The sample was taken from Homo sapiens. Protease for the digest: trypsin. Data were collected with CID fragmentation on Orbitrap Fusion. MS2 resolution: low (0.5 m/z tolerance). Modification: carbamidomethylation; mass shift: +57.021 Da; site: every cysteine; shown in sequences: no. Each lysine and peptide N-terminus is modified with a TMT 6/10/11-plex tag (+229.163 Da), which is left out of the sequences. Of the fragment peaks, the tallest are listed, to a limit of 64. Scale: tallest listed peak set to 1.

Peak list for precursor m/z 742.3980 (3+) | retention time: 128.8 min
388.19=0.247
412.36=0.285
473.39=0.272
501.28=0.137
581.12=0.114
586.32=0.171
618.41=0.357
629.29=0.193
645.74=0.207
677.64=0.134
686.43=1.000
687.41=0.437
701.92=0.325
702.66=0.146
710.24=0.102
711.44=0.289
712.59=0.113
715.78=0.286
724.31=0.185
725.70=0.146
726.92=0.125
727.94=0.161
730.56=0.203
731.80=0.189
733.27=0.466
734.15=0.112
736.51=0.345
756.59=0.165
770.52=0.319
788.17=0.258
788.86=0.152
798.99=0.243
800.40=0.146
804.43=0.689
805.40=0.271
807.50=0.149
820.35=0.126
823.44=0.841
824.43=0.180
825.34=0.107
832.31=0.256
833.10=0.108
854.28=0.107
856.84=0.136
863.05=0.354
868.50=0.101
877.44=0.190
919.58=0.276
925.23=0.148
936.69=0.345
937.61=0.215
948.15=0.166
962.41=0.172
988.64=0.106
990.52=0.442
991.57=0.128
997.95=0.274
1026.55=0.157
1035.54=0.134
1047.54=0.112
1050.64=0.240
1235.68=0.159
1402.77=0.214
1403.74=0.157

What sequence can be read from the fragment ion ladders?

Precursor at m/z 742.3980 and 3+, hence neutral mass 2224.172 Da.

y ladder as read from the C-terminus, with water plus a proton (19.018) as the base:
y(n) 388.19: +369.17 = a stretch of undetermined residues
y(n) 501.28: +113.09 = L/I
y(n) 629.29: +128.01 = Q
y(n) 686.43: +57.14 = G
y(n) 823.44: +137.01 = H
y(n) 936.69: +113.25 = L/I
y(n) 1050.64: +113.95 = N
y(n) 1235.68: +185.04 = a gap consistent with A + N, or G + Q
Whole peptide (MH+) minus the last y ion: 989.50 = a stretch of undetermined residues

Stepping through the b ions from the N-terminus, beginning from a proton (1.007):
b(n) 473.39: +472.38 = a gap consistent with D + Q, or E + N, or G + W, or R + S, after taking off the terminal +229.16
b(n) 586.32: +112.93 = L/I
b(n) 733.27: +146.95 = F
b(n) 804.43: +71.16 = A
b(n) 990.52: +186.09 = W
b(n) 1047.54: +57.02 = G
b(n) 1402.77: +355.23 = a stretch of undetermined residues

From b 1047.54, y 1050.64 and the neutral mass: 128.01 = Q

That gives {472.38}LFAWGQNLHGQL{369.17}; these steps do not settle the rest. Leu and Ile weigh the same, so both are written L.

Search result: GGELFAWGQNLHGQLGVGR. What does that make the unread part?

- (tmt)-GGE: calculated 472.248, observed 472.38
- GVGR: calculated 369.212, observed 369.17
Peptide mass: 2224.170 Da (calculated).

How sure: confident, 99%
Labelled peaks: 686.43 is y7, 823.44 is y8, 804.43 is b6, 733.27 is b5, 990.52 is b7, 687.41 is y7 M+1, 618.41 is y12++, 863.05 is b14++, 736.51 is precursor-H2O+++, 936.69 is y9, 701.92 is b11++, 770.52 is b12++, 711.44 is y13++, 412.36 is y8++, 919.58 is b15++, 473.39 is b3, 388.19 is y4, 798.99 is b13++, 1050.64 is y10, 937.61 is y9 M+1, 1402.77 is b11, 629.29 is y6, 877.44 is y16++, 824.43 is y8 M+1, 586.32 is b4, 948.15 is b16++, 1235.68 is y12, 1403.74 is b11 M+1, 501.28 is y5, 991.57 is b7 M+1, 820.35 is y15++, 734.15 is b5 M+1, 1047.54 is b8, 988.64 is b17-H2O++